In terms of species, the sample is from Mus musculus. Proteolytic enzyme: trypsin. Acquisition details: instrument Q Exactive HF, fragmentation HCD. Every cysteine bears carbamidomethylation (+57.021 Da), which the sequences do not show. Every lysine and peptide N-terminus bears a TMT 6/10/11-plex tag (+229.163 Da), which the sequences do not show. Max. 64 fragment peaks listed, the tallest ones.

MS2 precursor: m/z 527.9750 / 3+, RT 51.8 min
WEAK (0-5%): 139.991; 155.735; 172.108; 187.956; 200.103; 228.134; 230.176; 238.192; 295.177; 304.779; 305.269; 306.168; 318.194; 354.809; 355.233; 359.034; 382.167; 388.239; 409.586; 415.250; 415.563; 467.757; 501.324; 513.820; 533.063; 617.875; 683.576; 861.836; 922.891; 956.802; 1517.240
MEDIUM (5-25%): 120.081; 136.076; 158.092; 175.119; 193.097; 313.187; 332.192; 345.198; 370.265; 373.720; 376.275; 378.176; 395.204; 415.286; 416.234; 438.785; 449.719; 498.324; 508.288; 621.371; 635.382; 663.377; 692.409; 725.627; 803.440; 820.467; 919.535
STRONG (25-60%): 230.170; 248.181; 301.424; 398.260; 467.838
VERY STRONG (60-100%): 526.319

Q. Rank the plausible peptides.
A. PAQHVQALLGYR (99%)

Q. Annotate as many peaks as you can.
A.
imm. Y	136.076
y1-NH3	158.092
AQ-CO internal	172.108
y1	175.119
AQ internal	200.103
VQ internal	228.134
tag ion	230.170
QAL internal	313.187
b4++	332.192
ALLG internal	355.233
a2	370.265
y3-NH3	378.176
y3	395.204
b2	398.260
a3	498.324
y4	508.288
b3	526.319
y5	621.371
a4	635.382
b4	663.377
y6	692.409
y7-NH3	803.440
y7	820.467
y8	919.535